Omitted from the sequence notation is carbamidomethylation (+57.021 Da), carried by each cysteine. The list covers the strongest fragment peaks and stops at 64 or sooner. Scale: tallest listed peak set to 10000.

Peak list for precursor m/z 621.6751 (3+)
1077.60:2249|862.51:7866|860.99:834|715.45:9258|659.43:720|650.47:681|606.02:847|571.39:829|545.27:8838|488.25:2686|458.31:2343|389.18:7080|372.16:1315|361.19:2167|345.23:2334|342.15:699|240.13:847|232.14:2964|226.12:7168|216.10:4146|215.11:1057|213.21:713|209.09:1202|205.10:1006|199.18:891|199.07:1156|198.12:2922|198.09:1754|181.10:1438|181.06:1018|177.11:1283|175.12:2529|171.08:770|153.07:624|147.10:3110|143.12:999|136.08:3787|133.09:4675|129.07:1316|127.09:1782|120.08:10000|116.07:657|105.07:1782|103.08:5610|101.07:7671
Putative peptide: [Delta:H(2)C(2)]-QAYVGLQSQFGSLLLGR [fairly confident, 90%]
Modified residues: an acetaldehyde adduct on the N-terminus; Intensity explained: 76%; Species: Cupriavidus necator; Neutral mass: 1862.003 Da
Peak labels: 120.08 imm F, 715.45 y7, 545.27 b5, 862.51 y8, 101.07 imm Q, 226.12 b2, 389.18 b3, 216.10 int QS, 136.08 imm Y, 232.14 y2, 198.12 a2, 488.25 b4, 175.12 y1, 458.31 y4, 345.23 y3, 1077.60 y10, 361.19 a3, 127.09 a1, 198.09 int QS-H2O, 372.16 b3-NH3, 209.09 b2-NH3, 215.11 y2-NH3, 205.10 int FG, 571.39 y5

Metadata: Species sampled: Cupriavidus necator H16. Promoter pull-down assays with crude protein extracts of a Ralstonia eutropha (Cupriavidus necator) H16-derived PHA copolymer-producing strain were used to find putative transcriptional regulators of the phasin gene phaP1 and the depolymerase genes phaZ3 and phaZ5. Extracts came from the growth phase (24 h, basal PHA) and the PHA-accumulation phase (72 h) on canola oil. Recorded for this sample: strain: Re2058/pCB113 (derived from H16); material: promoter pull-down eluate from crude protein extract; medium: mineral salts medium with canola oil and urea; treatment: promoter DNA pull-down. For digestion, trypsin was used. Mass spectrometer: Q Exactive HF. Charge deconvolution was applied to those fragments whose charge was readable.